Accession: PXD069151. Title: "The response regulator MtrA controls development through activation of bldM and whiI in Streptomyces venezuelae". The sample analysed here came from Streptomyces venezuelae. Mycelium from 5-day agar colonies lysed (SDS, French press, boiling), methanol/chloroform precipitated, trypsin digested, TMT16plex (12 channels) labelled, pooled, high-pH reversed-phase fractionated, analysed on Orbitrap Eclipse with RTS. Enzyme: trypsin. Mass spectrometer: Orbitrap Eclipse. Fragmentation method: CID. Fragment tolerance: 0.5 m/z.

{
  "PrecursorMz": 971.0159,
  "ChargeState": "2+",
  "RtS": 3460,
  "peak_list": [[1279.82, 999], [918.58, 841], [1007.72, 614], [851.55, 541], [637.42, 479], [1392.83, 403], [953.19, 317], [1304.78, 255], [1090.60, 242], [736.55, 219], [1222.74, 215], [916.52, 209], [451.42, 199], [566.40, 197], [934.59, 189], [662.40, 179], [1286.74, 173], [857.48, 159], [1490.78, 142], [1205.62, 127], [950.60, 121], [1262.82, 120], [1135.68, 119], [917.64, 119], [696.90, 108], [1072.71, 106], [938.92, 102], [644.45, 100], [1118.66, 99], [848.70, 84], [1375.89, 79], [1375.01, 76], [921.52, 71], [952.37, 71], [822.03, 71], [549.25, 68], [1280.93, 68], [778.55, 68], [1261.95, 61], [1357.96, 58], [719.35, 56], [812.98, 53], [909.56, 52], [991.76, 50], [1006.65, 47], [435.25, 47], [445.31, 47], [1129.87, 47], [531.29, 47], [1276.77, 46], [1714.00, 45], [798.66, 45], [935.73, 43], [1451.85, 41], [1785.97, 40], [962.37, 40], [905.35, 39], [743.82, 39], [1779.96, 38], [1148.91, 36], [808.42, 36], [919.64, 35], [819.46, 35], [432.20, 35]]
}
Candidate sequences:
- VQASYIGSQGVDVADK(+304.21), 0.99
Modifications: a TMTpro tag on K16
Formula: C78[13C]7H138N20[15N]2O29
Error: -0.2 ppm
Bond coverage: 14 of 15
Order not fixed by the main ion series: S4-Y5
Identified fragments: 1279.82 y10 | 1007.72 y7 | 851.55 y5 | 637.42 y3 | 1392.83 y11 | 1304.78 b13 | 1090.60 b11 | 736.55 y4 | 1222.74 y9 | 916.52 b9-H2O | 451.42 y1 | 566.40 y2 | 934.59 b9 | 662.40 b6 | 1286.74 b13-H2O | 857.48 y14++ | 1490.78 b15 | 1205.62 b12 | 950.60 y6 | 1262.82 y10-NH3 | 1135.68 y8 | 917.64 b9-H2O isotope | 696.90 y11++ | 1072.71 b11-H2O | 644.45 b6-H2O | 1118.66 y8-NH3 | 848.70 y14-H2O++ | 921.52 y15++ | 822.03 y13++ | 549.25 b5 | 1280.93 y10 isotope | 719.35 b7 | 812.98 y13-H2O++ | 531.29 b5-H2O | 1276.77 a13 | 1714.00 y14 | 935.73 b9 isotope